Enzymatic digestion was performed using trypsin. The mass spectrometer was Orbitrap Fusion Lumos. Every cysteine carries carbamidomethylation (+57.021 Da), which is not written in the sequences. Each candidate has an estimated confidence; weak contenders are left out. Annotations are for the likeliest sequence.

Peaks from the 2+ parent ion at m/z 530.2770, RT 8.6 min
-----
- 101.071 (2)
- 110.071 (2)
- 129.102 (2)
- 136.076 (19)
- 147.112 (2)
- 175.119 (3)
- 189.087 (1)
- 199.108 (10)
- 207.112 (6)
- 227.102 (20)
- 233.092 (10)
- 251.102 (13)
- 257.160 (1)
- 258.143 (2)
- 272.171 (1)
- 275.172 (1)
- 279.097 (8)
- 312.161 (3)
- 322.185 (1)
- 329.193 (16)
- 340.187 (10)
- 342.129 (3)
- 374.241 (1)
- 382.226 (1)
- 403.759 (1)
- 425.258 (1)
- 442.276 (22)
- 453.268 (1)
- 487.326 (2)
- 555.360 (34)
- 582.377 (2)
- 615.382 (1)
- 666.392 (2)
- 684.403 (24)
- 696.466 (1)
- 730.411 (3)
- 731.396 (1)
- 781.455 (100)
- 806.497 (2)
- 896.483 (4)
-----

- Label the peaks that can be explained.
  175.12 is y1 +R, 272.17 is y2 +P, 329.19 is y3 +G, 442.28 is y4 +I, 555.36 is y5 +I, 684.40 is y6 +E, 781.46 is y7 +P, 896.48 is y8 +D, 279.10 is b2 +YD, 666.39 is y6-H2O, 382.23 is y7-H2O 2+, 251.10 is a2, 199.11 is internal-PE-CO, 227.10 is internal-PE, 340.19 is internal-PEI, 342.13 is internal-DPE, 453.27 is internal-PEII, 136.08 is Y immonium

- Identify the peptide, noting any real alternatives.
  YDPEIIGPR
Estimated probability: 0.99